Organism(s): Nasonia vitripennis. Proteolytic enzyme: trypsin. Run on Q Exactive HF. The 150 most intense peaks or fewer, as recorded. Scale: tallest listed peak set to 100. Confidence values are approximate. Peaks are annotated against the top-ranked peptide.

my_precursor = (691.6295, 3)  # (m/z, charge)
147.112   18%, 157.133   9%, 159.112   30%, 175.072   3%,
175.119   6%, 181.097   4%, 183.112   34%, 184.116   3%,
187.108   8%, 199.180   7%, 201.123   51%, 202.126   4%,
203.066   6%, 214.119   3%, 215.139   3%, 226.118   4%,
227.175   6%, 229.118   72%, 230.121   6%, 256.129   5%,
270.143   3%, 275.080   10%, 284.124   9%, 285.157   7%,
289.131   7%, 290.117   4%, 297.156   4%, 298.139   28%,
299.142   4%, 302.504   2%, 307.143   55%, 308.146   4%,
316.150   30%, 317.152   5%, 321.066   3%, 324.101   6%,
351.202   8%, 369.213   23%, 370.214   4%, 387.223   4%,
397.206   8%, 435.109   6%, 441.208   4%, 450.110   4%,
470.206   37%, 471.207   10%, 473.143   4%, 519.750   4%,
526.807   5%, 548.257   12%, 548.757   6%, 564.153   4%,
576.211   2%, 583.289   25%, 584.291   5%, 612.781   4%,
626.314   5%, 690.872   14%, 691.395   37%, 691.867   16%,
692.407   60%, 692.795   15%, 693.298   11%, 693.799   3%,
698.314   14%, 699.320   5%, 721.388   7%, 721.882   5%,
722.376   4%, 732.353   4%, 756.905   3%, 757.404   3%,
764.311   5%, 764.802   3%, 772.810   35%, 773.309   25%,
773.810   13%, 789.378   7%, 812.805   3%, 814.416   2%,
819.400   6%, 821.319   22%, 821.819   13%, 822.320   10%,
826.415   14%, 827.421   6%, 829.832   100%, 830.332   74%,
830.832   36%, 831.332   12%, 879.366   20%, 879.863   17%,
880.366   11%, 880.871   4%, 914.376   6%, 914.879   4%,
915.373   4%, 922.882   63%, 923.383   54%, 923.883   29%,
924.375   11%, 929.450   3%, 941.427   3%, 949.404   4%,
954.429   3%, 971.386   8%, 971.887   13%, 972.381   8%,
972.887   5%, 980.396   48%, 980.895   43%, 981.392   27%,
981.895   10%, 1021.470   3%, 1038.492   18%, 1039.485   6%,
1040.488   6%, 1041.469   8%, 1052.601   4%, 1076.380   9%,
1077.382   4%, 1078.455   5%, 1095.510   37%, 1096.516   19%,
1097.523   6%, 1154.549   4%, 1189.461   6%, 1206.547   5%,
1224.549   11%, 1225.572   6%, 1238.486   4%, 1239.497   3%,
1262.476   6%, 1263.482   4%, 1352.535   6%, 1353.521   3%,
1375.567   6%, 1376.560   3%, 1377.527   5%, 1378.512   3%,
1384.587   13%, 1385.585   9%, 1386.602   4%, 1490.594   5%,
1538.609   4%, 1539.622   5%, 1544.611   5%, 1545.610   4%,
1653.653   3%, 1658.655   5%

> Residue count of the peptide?
The peptide has 17 residues.

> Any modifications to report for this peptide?
The answer is yes: carbamidomethylation on C6, carbamidomethylation on C7 and carbamidomethylation on C16.

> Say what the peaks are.
147.112 y1, 307.143 y2, 470.206 y3, 583.289 y4, 698.314 y5, 826.415 y6, 1038.492 y8, 519.750 y8++, 1095.510 y9, 548.257 y9++, 1224.549 y10, 612.781 y10++, 1384.587 y11, 1544.611 y12, 772.810 y12++, 1658.655 y13, 829.832 y13++, 879.366 y14++, 922.882 y15++, 980.396 y16++, 229.118 b2, 316.150 b3, 1375.567 b12, 1490.594 b13, 289.131 y2-H2O, 290.117 y2-NH3, 1021.470 y8-NH3, 1206.547 y10-H2O, 821.319 y13-NH3++, 914.376 y15-NH3++, 971.386 y16-H2O++, 971.887 y16-NH3++, 298.139 b3-H2O, 397.206 b4-H2O, 201.123 a2, 159.112 int(SV-CO), 175.072 int(DS-CO), 187.108 int(SV), 203.066 int(DS), 214.119 int(VN), 275.080 int(NC(cam)), 284.124 int(EGP), 321.066 int(C(cam)C(cam)), 324.101 int(YC(cam)), 435.109 int(NC(cam)C(cam)), 450.110 int(C(cam)C(cam)E), 564.153 int(NC(cam)C(cam)E), 732.353 int(PDKDIY), 202.126 a2 isotope, 230.121 b2 isotope, 299.142 b3-H2O isotope, 308.146 y2 isotope, 317.152 b3 isotope, 471.207 y3 isotope, 548.757 y9++ isotope, 584.291 y4 isotope, 699.320 y5 isotope, 773.309 y12++ isotope, 773.810 y12++ 2nd isotope, 821.819 y13-NH3++ isotope, 822.320 y13-NH3++ 2nd isotope, 827.421 y6 isotope, 830.332 y13++ isotope, 830.832 y13++ 2nd isotope, 831.332 y13++ 3rd isotope, 879.863 y14++ isotope, 880.366 y14++ 2nd isotope, 880.871 y14++ 3rd isotope, 914.879 y15-NH3++ isotope, 915.373 y15-NH3++ 2nd isotope, 923.383 y15++ isotope, 923.883 y15++ 2nd isotope, 972.381 y16-NH3++ isotope, 972.887 y16-NH3++ 2nd isotope, 980.895 y16++ isotope, 981.392 y16++ 2nd isotope, 981.895 y16++ 3rd isotope, 1096.516 y9 isotope, 1097.523 y9 2nd isotope, 1376.560 b12 isotope, 1385.585 y11 isotope, 1545.610 y12 isotope

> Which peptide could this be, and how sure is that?
LDSVNC(cam)C(cam)EGPDKDIYC(cam)K
Estimated confidence: secure, 99%

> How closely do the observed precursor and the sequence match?
theoretical_mz=691.6289; error=+0.8 ppm.

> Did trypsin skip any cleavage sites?
Missed sites: 1, after K12.

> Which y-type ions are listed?
y1, y2, y3, y4, y5, y6, y8, y9, y10, y11, y12, y13, y14, y15 and y16.

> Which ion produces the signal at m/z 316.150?
The ion at m/z 316.150 is b3, corresponding to the first 3 residues (LDS), charge 1+.